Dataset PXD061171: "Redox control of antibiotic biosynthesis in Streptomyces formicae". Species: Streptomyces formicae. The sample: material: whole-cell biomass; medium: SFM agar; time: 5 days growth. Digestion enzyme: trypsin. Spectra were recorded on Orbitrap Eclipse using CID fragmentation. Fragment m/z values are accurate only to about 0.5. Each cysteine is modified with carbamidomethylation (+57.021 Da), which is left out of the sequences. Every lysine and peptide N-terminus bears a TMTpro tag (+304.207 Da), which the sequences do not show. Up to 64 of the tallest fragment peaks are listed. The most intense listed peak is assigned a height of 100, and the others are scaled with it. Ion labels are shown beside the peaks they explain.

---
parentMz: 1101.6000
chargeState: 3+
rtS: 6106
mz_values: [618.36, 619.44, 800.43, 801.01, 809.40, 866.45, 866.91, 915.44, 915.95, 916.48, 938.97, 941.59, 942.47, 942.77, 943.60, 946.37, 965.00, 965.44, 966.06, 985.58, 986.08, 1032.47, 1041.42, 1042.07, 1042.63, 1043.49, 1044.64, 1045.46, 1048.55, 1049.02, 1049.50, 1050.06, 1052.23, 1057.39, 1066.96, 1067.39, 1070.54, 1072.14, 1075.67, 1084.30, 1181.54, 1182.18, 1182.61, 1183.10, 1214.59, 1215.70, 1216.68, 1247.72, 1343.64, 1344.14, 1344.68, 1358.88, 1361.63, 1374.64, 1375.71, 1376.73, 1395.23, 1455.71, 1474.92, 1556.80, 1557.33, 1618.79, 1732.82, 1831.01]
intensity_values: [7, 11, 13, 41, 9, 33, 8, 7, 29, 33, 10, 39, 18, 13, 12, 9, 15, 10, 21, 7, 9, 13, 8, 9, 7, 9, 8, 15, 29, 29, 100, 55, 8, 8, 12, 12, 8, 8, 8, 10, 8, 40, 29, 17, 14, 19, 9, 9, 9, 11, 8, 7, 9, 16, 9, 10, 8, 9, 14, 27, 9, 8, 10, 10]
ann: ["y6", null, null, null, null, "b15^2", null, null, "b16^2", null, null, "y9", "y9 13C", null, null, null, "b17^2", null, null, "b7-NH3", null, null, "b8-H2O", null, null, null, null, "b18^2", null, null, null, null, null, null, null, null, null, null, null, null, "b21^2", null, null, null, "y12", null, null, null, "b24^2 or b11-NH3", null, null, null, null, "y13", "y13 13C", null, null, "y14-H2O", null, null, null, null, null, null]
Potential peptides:
1. IGLDELGGSVDGTVIVVCGDTPLLTGATLR	uncertain
Observed mass: 3301.778 Da